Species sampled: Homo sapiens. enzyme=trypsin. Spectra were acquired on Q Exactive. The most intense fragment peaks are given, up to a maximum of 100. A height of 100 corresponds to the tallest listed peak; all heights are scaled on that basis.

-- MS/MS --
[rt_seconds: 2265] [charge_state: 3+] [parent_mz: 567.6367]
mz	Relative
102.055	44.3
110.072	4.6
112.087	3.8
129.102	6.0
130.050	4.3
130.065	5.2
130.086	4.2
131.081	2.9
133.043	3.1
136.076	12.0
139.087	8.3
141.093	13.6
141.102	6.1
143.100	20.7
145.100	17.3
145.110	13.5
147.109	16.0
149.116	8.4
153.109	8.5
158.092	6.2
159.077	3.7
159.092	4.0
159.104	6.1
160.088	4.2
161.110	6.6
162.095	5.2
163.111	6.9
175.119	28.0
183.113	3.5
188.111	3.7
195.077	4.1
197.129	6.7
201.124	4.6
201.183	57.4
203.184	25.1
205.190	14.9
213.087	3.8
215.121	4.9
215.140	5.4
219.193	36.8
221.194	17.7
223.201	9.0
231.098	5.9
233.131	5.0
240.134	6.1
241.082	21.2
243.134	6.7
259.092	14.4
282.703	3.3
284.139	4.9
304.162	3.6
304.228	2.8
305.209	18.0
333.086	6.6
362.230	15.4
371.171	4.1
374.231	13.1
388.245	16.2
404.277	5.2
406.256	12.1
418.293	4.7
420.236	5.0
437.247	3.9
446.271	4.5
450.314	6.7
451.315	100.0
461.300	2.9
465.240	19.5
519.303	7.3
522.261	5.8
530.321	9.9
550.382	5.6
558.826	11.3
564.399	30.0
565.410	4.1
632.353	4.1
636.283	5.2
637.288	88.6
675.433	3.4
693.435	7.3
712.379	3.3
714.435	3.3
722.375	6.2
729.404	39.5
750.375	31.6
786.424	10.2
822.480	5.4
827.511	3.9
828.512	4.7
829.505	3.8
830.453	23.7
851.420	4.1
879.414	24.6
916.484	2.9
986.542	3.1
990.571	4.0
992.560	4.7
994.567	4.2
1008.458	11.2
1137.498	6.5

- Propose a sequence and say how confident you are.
  [iTRAQ8plex]-C[Carbamidomethyl]GDLEEELK[iTRAQ8plex], probability 0.99

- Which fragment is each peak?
  Imm-E	102.055
Imm-C(cam)	133.043
y2++	282.703
cleaved tag	305.209
a1	437.247
y1	451.315
b1	465.240
b2	522.261
y2	564.399
b3	637.288
y3-H2O	675.433
y3	693.435
a4	722.375
b4	750.375
y4	822.480
a5	851.420
b5	879.414
b6	1008.458
b7	1137.498

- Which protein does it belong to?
  Tropomyosin beta chain (TPM2, P07951), residues 190 to 198; the same sequence is also encoded elsewhere (other genes: 1).

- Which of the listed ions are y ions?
  y1, y2, y3 and y4.